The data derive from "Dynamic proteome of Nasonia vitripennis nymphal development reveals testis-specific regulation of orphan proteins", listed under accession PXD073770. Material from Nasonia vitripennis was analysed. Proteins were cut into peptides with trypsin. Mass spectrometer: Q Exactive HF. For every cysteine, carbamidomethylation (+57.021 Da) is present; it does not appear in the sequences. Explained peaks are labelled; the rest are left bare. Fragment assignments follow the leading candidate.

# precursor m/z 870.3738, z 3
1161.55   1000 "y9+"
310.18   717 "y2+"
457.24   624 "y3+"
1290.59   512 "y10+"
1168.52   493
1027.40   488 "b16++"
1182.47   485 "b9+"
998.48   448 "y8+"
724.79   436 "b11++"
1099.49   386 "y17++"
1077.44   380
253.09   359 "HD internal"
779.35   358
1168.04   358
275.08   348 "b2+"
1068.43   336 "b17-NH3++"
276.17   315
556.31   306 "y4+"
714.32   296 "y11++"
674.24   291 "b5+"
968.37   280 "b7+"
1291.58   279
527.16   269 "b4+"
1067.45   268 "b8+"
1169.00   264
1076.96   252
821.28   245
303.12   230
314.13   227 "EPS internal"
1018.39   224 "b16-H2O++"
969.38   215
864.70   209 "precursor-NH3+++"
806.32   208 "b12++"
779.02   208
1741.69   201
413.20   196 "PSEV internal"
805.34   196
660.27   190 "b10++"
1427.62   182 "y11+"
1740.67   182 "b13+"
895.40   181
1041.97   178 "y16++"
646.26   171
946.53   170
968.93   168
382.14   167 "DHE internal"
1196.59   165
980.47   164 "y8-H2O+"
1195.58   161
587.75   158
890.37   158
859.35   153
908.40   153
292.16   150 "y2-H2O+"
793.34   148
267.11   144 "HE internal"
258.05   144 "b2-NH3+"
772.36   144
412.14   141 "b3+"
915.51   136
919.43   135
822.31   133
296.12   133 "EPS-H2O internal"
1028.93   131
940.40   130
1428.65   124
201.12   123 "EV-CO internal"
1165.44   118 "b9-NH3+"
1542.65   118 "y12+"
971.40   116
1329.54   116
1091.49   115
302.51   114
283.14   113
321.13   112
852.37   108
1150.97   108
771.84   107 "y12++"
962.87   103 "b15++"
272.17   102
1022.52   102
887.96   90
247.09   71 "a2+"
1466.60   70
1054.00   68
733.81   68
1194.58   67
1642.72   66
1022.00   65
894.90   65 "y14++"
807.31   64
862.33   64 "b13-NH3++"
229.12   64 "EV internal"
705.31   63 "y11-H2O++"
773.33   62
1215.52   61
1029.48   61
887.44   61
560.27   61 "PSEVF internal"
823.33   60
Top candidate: NCHDFFFVDHEYEPSEVFYK
Posterior probability: 99%
Mods: only the fixed ones
Molecular formula: C122H157N27O36S
Calculated mass: 2608.1005 Da
Error: -0.4 ppm
Matched intensity: 57%
Cleavages seen: 16 of 19
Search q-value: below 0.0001
Protein's organism: Nasonia vitripennis
Stretches of unproven order: N1-C2, P14-S15, Y19-K20